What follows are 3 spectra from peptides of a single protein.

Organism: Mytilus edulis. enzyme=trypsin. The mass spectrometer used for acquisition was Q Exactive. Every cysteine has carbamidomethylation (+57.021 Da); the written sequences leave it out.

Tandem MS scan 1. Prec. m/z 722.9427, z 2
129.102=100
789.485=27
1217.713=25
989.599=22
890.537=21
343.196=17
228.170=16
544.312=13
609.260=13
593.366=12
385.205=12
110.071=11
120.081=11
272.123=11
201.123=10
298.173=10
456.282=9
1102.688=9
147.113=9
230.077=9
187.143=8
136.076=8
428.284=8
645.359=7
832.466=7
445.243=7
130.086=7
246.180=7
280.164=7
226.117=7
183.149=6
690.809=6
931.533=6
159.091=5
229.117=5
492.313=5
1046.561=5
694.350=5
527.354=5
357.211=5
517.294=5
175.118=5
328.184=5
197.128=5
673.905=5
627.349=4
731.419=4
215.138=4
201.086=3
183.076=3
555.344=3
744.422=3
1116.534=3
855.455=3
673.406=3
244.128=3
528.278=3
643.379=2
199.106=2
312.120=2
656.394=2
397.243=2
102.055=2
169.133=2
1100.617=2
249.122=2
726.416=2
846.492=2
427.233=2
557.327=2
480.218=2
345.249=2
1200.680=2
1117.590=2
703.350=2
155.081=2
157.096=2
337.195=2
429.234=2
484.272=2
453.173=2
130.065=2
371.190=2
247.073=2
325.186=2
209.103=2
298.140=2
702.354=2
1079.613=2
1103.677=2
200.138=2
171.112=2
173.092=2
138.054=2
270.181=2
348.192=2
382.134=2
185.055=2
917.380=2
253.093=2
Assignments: y1+ 147.11, y2+ 246.18, y3+ 345.25, y4+ 492.31, y5+ 593.37, y7+ 789.49, y8+ 890.54, y9+ 989.60, y10+ 1102.69, y11+ 1217.71, y12++ 673.41, b2+ 228.17, b3+ 343.20, b4+ 456.28, b5+ 555.34, b6+ 656.39, y1-H2O+ 129.10, y1-NH3+ 130.09, y11-NH3+ 1200.68, b3-H2O+ 325.19, a4+ 428.28, a5+ 527.35, internal VTP-H2O 280.16, internal VTP 298.17, internal DIV 328.18, internal VTF 348.19, internal KDI 357.21, internal VTPV 397.24, internal DIVT 429.23, internal PVTF 445.24, internal PVTFV 544.31, internal PVTFVV 643.38, immonium F 120.08
Possible peptides: {"VKDIVTPVTFVVK": "99%"}

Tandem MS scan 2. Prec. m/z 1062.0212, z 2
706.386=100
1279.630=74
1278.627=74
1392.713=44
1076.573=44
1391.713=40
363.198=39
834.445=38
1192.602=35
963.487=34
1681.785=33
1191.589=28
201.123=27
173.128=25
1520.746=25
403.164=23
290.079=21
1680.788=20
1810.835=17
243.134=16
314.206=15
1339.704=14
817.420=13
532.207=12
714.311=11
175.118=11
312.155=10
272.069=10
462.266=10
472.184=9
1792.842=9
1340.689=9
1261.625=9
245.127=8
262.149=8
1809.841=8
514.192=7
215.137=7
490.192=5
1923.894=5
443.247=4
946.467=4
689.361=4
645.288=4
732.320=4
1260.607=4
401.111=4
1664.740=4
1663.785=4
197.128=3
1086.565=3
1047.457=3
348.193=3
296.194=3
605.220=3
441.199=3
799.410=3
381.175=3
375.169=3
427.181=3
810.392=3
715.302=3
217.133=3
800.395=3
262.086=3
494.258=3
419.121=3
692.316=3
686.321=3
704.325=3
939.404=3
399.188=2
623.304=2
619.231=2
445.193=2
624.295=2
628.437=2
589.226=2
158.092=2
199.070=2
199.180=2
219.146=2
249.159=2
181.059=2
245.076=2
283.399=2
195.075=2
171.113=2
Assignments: y1+ 175.12, y2+ 262.15, y3+ 363.20, y4+ 462.27, y6+ 706.39, y7+ 834.45, y8+ 963.49, y9+ 1076.57, y10+ 1191.59, y11+ 1278.63, y12+ 1391.71, y13+ 1520.75, y14+ 1680.79, y15+ 1809.84, b2+ 201.12, b3+ 314.21, b4+ 443.25, b6+ 732.32, b9+ 1047.46, y1-NH3+ 158.09, y6-NH3+ 689.36, y7-NH3+ 817.42, y8-NH3+ 946.47, y11-H2O+ 1260.61, b3-H2O+ 296.19, b6-H2O+ 714.31, a2+ 173.13, a6+ 704.33, internal LE-CO 215.14, internal PF-CO 217.13, internal LE 243.13, internal PF 245.13, internal EC-CO 262.09, internal EC-H2O 272.07, internal EC 290.08, internal FVT 348.19, internal ECE-H2O 401.11, internal LEC 403.16, internal ECE 419.12, internal ELSD 445.19, internal CELS 490.19, internal LECE 532.21, y10+ isotope 1192.60, y11+ isotope 1279.63, y12+ isotope 1392.71, y14+ isotope 1681.79, y15+ isotope 1810.84
Possible peptides: {"SILECELSDLEQPFVTSR": "99%"}

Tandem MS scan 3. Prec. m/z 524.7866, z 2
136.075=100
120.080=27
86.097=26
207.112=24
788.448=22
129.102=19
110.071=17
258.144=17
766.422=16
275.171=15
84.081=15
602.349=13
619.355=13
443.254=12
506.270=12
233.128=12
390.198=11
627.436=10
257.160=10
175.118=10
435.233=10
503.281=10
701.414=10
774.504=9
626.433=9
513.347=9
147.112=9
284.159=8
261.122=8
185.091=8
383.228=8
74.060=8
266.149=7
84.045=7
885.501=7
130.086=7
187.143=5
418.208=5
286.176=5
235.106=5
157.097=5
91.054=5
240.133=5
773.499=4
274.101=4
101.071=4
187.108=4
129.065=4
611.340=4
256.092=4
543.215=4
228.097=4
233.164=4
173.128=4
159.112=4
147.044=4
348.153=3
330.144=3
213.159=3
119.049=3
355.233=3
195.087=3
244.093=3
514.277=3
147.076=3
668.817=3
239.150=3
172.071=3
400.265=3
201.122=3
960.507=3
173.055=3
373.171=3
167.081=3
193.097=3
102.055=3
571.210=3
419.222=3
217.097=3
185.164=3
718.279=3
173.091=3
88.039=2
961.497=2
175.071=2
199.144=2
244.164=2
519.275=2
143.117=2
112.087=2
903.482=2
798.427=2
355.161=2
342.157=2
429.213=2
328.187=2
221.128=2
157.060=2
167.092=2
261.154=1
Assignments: y1+ 147.11, y2+ 275.17, y3+ 390.20, y4+ 503.28, y5+ 602.35, y6+ 701.41, y7+ 788.45, y8+ 885.50, y8++ 443.25, b2+ 261.12, b3+ 348.15, y1-H2O+ 129.10, y1-NH3+ 130.09, y2-H2O+ 257.16, y2-NH3+ 258.14, y3-NH3+ 373.17, b3-H2O+ 330.14, b4-H2O+ 429.21, a2+ 233.13, internal PSV-H2O 266.15, internal PSV 284.16, internal SVV 286.18, internal VID 328.19, internal PSVV 383.23, internal PSVVID 611.34, immonium Q-NH3 84.05, immonium K-NH3 84.08, immonium L/I 86.10, immonium D 88.04, immonium Q 101.07, immonium Y 136.08
Possible peptides: {"YPSVVIDQK": "99%"}

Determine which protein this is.
Uncharacterized protein (MEDL_39, A0A8S3PP26).

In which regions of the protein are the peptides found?
VKDIVTPVTFVVK (399-411), SILECELSDLEQPFVTSR (542-559), YPSVVIDQK (660-668).

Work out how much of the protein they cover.
40 of 898 residues covered (4%).